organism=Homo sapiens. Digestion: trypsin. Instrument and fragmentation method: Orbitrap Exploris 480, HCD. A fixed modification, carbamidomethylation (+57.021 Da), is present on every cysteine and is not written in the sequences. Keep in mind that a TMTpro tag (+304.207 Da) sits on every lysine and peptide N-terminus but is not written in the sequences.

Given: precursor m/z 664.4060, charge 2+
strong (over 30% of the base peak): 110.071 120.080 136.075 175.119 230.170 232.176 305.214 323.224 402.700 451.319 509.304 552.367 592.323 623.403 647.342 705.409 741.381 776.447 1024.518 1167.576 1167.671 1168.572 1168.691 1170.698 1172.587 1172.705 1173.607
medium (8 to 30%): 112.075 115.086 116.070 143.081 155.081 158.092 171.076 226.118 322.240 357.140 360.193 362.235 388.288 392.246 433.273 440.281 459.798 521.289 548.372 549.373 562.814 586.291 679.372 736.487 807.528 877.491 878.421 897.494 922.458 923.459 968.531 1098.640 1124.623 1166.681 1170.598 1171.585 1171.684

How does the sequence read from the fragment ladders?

For the precursor at m/z 664.4060 in charge state 2+, the neutral mass is 1326.797 Da.

y series (read from the C-terminus; start 19.018, water plus a proton):
y1 451.319: +432.301 = K(+304.21)
y2 552.367: +101.048 = T
y3 623.403: +71.036 = A
y4 736.487: +113.084 = L/I
y5 807.528: +71.041 = A
Difference between MH+ and the last y ion: 520.28 = a gap that may be D + T, or E + S, after taking off the terminal +304.21 (this step gives no order)

The b ions, taken from the N-terminus, build up from a proton (1.007):
b1 392.246: +391.239 = S with the terminal +304.21
b2 521.289: +129.043 = a gap consistent with E
b3 592.323: +71.034 = A
b4 705.409: +113.086 = L/I
b5 776.447: +71.038 = A
b6 877.491: +101.044 = T
Step from the final b ion to the whole peptide (MH+ - H2O): 432.30 = K(+304.21)

Combined: S[129.043]ALATK. These steps give only the mass of each gap. Any L could be I.

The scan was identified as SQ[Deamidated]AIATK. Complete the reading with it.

129.043 Da is Q[Deamidated], whose residues add up to 129.043.
Total: 1326.800 Da calculated, 1326.797 Da from the precursor.

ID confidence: very strong, 99%
Peak labels: 305.214 is intact tag, 451.319 is y1, 705.409 is b4, 592.323 is b3, 623.403 is y3, 776.447 is b5, 552.367 is y2, 521.289 is b2, 392.246 is b1, 807.528 is y5, 877.491 is b6, 736.487 is y4